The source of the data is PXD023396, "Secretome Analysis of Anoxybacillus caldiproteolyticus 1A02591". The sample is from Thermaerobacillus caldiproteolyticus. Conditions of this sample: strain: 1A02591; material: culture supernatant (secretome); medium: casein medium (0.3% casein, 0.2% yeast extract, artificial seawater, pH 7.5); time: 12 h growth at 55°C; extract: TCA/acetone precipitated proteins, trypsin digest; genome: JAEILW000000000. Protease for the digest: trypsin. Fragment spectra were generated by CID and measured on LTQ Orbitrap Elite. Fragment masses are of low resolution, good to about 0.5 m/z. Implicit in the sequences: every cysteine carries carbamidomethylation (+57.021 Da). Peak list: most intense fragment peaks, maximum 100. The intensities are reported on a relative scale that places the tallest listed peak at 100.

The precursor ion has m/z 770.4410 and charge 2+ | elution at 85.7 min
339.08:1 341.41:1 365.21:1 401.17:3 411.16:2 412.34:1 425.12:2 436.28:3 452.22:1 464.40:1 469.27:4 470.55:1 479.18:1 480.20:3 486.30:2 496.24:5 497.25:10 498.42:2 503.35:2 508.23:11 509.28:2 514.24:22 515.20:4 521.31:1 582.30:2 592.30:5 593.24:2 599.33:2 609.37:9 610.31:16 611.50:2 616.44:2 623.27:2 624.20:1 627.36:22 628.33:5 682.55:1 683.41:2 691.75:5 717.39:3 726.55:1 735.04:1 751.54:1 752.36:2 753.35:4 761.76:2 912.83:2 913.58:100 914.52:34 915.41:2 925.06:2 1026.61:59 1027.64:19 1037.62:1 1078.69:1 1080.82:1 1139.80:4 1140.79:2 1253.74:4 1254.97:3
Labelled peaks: y7 717.39, y9 +PV 913.58, y10 +I 1026.61, y11 +I 1139.80, y12 +N 1253.74, b4 401.17, b5 +I 514.24, b6 +I 627.36, b10 1037.62, b5-H2O 496.24, b5-NH3 497.25, b6-H2O 609.37, b6-NH3 610.31, b5-NH3 isotope 498.42, b5 isotope 515.20, b6-NH3 isotope 611.50, b6 isotope 628.33, y9 isotope 914.52, y10 isotope 1027.64, y11 isotope 1140.79
Top candidate: ASQNIIPVTLELGGK - 0.99
Calculated mass: 1538.8668 Da; Matched intensity: 79%; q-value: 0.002; Source protein: Putative aldehyde dehydrogenase AldA (HNR31_001308, A0A7W0BY09); Position in protein: 252-266; Organism: Thermaerobacillus caldiproteolyticus; Cleavage: one end was not made by the enzyme